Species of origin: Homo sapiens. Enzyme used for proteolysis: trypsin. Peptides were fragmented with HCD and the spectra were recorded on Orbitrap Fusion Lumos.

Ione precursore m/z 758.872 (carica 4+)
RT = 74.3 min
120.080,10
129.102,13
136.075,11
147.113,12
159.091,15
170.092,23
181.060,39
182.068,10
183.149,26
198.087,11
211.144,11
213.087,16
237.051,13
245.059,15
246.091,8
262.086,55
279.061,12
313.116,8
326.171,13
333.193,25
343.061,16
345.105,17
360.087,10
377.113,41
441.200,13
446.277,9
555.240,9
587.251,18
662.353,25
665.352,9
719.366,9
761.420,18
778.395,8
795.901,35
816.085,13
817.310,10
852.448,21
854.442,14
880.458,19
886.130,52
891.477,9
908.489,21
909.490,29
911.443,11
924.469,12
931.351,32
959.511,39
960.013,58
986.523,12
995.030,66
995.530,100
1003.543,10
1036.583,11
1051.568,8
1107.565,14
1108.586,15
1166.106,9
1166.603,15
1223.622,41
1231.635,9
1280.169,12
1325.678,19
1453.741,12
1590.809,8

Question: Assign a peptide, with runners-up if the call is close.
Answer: {"NM(+15.99)DPLN(+0.98)DNIATLLHQSSDKFVSELWK": "90%", "NM(+15.99)DPLNDN(+0.98)IATLLHQSSDKFVSELWK": "10%"}
Too few site-determining ions to place the modification firmly.

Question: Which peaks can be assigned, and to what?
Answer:
995.53  y17²⁺ isotope
995.03  y17²⁺
960.01  y16²⁺ isotope
262.09  b2
886.13  y23³⁺
1223.62  y21²⁺
377.11  b3
959.51  y16²⁺
795.90  y13²⁺
931.35  b8
183.15  PL-CO internal
333.19  y2
662.35  y5
852.45  y14²⁺
908.49  y7
1325.68  y11
761.42  y6
587.25  b5
345.11  N(+0.98)DN internal
213.09  DP internal
159.09  imm(W)
1108.59  y19²⁺
1166.60  y20²⁺ isotope
245.06  b2-NH3
816.09  y21³⁺
441.20  DPLN(+0.98) internal
326.17  DPL internal
129.10  y1-H2O
147.11  y1
1453.74  y12
986.52  y17-NH3²⁺
1280.17  y22²⁺
924.47  y24³⁺
1036.58  y8
211.14  PL internal
198.09  b2-CH4SO
817.31  b7
360.09  b3-NH3
120.08  imm(F)
1166.11  y20²⁺
555.24  PLN(+0.98)DN internal
891.48  y7-NH3
446.28  y3
1051.57  y18²⁺
313.12  b3-CH4SO
1590.81  y13

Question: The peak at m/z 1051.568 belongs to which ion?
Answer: m/z 1051.568, ion y18²⁺, the last 18 residues (IATLLHQSSDKFVSELWK), charge 2+.

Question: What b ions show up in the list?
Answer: b2, b3, b5, b7 and b8.